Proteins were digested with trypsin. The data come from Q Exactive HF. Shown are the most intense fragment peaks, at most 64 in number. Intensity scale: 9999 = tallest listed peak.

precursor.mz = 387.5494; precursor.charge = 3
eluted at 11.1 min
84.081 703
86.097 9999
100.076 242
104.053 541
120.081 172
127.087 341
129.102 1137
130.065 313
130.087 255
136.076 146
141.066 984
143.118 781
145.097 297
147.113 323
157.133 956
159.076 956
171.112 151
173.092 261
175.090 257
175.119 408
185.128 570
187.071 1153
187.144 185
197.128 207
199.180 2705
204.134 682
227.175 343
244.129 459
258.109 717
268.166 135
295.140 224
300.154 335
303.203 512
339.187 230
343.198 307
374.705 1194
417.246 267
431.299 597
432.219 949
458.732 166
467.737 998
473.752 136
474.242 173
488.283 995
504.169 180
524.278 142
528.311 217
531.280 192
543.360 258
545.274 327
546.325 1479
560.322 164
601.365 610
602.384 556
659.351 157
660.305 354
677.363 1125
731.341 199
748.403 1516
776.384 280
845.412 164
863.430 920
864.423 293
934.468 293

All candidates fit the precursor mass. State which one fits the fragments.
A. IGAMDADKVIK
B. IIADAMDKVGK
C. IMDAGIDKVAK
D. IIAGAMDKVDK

B, IIADAMDKVGK. Ion types: b and y; matched: 4 for A, 15 for B, 2 for C and 7 for D.

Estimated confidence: 0.99
Peaks accounted for: 84.081 is imm(K-NH3); 86.097 is imm(L/I); 104.053 is imm(M); 129.102 is y1-H2O; 130.087 is y1-NH3; 147.113 is y1; 157.133 is internal IA-CO; 159.076 is internal AD-CO; 185.128 is internal IA; 187.071 is internal AD; 199.180 is a2; 204.134 is y2; 227.175 is b2; 244.129 is internal DK; 258.109 is internal ADA; 300.154 is internal IAD; 303.203 is y3; 339.187 is y6 2+; 343.198 is internal DKV; 374.705 is y7 2+; 431.299 is y4; 432.219 is y8 2+; 458.732 is y9-H2O 2+; 467.737 is y9 2+; 474.242 is internal MDKV; 524.278 is y10 2+; 528.311 is y5-H2O; 546.325 is y5; 659.351 is y6-H2O; 677.363 is y6; 748.403 is y7; 845.412 is y8-H2O; 863.430 is y8; 934.468 is y9